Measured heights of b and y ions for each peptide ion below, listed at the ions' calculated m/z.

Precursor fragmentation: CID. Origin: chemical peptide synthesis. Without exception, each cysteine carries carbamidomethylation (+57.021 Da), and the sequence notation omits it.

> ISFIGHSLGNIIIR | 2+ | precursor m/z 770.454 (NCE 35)
288.203;4 (y2+)
348.192;9 (b3+)
401.287;9 (y3+)
461.276;3 (b4+)
511.809;22 (y9++)
514.371;8 (y4+)
518.297;2 (b5+)
540.320;17 (y10++)
570.314;2 (b11++)
596.862;27 (y11++)
626.856;1 (b12++)
628.414;12 (y5+)
655.356;32 (b6+)
670.396;54 (y12++)
683.398;1 (b13++)
685.436;57 (y6+)
713.912;38 (y13++)
742.388;25 (b7+)
798.520;49 (y7+)
855.472;15 (b8+)
885.552;100 (y8+)
912.494;5 (b9+)
1022.611;49 (y9+)
1026.537;6 (b10+)
1079.632;97 (y10+)
1139.621;11 (b11+)
1192.716;10 (y11+)
1252.705;8 (b12+)
1339.784;2 (y12+)
1365.789;12 (b13+)

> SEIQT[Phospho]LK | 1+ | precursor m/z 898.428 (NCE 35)
330.166;13 (b3+)
441.211;13 (y3+)
458.225;18 (b4+)
569.269;5 (y4+)
639.239;7 (b5+)
682.354;100 (y5+)
752.323;18 (b6+)
811.396;2 (y6+)

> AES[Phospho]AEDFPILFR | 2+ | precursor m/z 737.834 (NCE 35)
322.187;16 (y2+)
368.085;9 (b3+)
396.742;3 (y6++)
435.271;37 (y3+)
439.122;5 (b4+)
454.255;4 (y7++)
518.777;5 (y8++)
548.355;12 (y4+)
554.295;19 (y9++)
568.165;15 (b5+)
637.794;12 (y10++)
645.408;100 (y5+)
683.192;26 (b6+)
702.316;15 (y11++)
792.477;35 (y6+)
830.260;16 (b7+)
907.504;32 (y7+)
927.313;18 (b8+)
1036.546;21 (y8+)
1040.397;11 (b9+)
1107.583;6 (y9+)
1153.481;9 (b10+)
1274.582;2 (y10+)
1300.550;4 (b11+)

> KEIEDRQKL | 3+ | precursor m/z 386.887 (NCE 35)
132.102;6 (y1+)
258.145;2 (b2+)
260.197;1 (y2+)
272.682;27 (y4++)
330.195;88 (y5++)
371.229;4 (b3+)
394.717;3 (y6++)
450.233;4 (b7++)
451.259;39 (y7++)
500.271;8 (b4+)
514.280;67 (b8++)
515.780;100 (y8++)
544.357;2 (y4+)
615.298;3 (b5+)
659.383;2 (y5+)
771.400;2 (b6+)
788.426;3 (y6+)
899.458;2 (b7+)

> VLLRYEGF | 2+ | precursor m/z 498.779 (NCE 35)
166.086;25 (y1+)
213.160;30 (b2+)
223.108;23 (y2+)
241.676;1 (b4++)
326.244;4 (b3+)
352.150;5 (y3+)
387.729;2 (b6++)
392.703;5 (y6++)
416.240;20 (b7++)
449.245;7 (y7++)
482.345;16 (b4+)
515.214;3 (y4+)
645.408;7 (b5+)
671.315;16 (y5+)
774.451;39 (b6+)
784.399;100 (y6+)
831.472;28 (b7+)
897.483;6 (y7+)

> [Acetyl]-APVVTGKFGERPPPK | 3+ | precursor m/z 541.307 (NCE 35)
310.176;7 (b3+)
438.271;7 (y4+)
556.814;13 (y10++)
592.825;13 (b11++)
607.338;47 (y11++)
656.872;100 (y12++)
706.406;33 (y13++)
754.933;27 (y14++)

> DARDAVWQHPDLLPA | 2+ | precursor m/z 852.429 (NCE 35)
458.199;1 (b4+)
540.255;2 (b9++)
625.356;4 (y6+)
628.305;4 (b6+)
646.294;12 (b11++)
702.836;26 (b12++)
759.378;100 (b13++)
762.414;5 (y7+)
794.915;9 (y14++)
807.905;19 (b14++)
814.384;5 (b7+)
890.473;2 (y8+)
942.443;7 (b8+)
1076.552;3 (y9+)
1079.502;14 (b9+)
1175.621;2 (y10+)
1291.581;1 (b11+)
1404.666;3 (b12+)
1517.786;5 (y13+)

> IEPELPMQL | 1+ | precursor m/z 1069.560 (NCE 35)
340.187;1 (b3+)
488.254;51 (y4+)
582.313;6 (b5+)
601.338;7 (y5+)
679.366;2 (b6+)
810.407;7 (b7+)
827.433;100 (y7+)
938.465;34 (b8+)
956.476;6 (y8+)

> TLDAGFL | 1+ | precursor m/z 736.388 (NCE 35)
279.170;2 (y2+)
330.166;7 (b3+)
336.192;1 (y3+)
401.203;8 (b4+)
407.229;7 (y4+)
458.225;12 (b5+)
522.256;14 (y5+)
605.293;100 (b6+)

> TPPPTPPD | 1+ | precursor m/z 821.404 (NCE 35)
296.160;2 (b3+)
328.150;12 (y3+)
429.198;3 (y4+)
494.261;13 (b5+)
526.251;2 (y5+)
623.304;100 (y6+)
688.366;1 (b7+)
720.356;8 (y7+)

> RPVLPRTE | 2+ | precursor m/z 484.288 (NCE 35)
249.108;9 (y2+)
254.161;5 (b2+)
282.187;2 (b5++)
353.230;2 (b3+)
360.237;44 (b6++)
405.209;5 (y3+)
406.237;42 (y7++)
410.761;28 (b7++)
466.314;100 (b4+)
502.262;19 (y4+)
563.366;2 (b5+)
615.346;9 (y5+)
714.414;7 (y6+)
811.467;84 (y7+)

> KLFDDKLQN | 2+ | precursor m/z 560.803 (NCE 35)
242.186;31 (b2+)
252.644;2 (b4++)
261.119;13 (y2+)
310.158;3 (b5++)
374.203;8 (y3+)
389.255;7 (b3+)
430.747;6 (b7++)
494.777;64 (b8++)
502.298;26 (y4+)
504.282;98 (b4+)
617.325;86 (y5+)
619.309;32 (b5+)
732.352;27 (y6+)
747.404;16 (b6+)
860.488;27 (b7+)
879.421;100 (y7+)
988.546;18 (b8+)
992.505;89 (y8+)

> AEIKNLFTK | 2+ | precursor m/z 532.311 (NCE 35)
201.087;12 (b2+)
248.160;8 (y2+)
311.682;3 (y5++)
314.171;4 (b3+)
375.729;6 (y6++)
395.229;12 (y3+)
408.734;4 (b7++)
432.271;100 (y7++)
442.266;3 (b4+)
459.258;6 (b8++)
496.792;14 (y8++)
508.313;6 (y4+)
556.309;3 (b5+)
622.356;29 (y5+)
669.393;6 (b6+)
750.451;23 (y6+)
816.461;12 (b7+)
863.535;17 (y7+)
917.509;6 (b8+)